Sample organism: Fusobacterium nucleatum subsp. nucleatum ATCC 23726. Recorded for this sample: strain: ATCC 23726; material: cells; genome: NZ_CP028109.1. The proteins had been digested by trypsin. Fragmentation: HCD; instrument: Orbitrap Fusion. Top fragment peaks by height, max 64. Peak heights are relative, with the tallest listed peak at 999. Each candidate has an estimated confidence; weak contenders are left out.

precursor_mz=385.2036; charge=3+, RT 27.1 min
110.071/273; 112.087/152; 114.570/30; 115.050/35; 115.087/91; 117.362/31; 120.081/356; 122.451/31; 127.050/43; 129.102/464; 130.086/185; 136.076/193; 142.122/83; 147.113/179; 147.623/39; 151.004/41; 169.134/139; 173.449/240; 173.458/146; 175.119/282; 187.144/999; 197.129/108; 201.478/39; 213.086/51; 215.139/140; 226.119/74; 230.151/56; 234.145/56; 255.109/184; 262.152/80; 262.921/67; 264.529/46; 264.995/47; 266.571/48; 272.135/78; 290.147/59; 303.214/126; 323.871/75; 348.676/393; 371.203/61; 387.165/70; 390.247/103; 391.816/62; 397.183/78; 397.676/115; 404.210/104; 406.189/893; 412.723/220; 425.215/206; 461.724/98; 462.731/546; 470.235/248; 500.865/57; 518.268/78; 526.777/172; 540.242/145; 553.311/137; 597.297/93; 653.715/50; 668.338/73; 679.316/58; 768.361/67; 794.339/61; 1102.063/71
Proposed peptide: TLDRDYSRK
Chance of being right: 99%
Precursor mass error: +0.2 ppm | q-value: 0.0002 | Taxon: Fusobacterium nucleatum
What each peak is:
immonium R-NH3 112.087
y1-H2O+ 129.102
y1-NH3+ 130.086
immonium Y 136.076
y1+ 147.113
a2+ 187.144
b2-H2O+ 197.129
b2+ 215.139
y2+ 303.214
internal DRD 387.165
y3+ 390.247
y6-NH3++ 404.210
y6++ 412.723
y7-NH3++ 461.724
y7++ 470.235
y8-NH3++ 518.268
y8++ 526.777
y4+ 553.311
y5+ 668.338